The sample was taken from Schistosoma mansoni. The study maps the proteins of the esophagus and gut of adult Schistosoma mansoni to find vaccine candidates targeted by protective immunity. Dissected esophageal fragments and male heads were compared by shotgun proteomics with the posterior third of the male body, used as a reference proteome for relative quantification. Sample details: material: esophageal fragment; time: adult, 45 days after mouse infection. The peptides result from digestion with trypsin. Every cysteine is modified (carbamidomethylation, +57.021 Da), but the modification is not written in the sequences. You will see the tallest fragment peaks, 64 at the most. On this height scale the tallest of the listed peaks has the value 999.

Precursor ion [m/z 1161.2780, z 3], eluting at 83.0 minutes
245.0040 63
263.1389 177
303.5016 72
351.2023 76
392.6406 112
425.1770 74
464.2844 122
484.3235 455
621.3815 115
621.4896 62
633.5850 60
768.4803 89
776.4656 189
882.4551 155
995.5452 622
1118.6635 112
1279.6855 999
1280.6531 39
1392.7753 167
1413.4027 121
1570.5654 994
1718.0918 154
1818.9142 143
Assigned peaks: 484.3235 -> y4+ | 621.3815 -> y5+ +H | 882.4551 -> y7+ +CT | 995.5452 -> y8+ +L | 1279.6855 -> y11+ +GNI | 1392.7753 -> y12+ +I | 1118.6635 -> b12+ | 351.2023 -> PPGV internal | 464.2844 -> PPGVL internal
Candidate: AGIPPGVLNVVTAAVDDNGAEEIGNILCTHPIVR
Match confidence: weak, 60%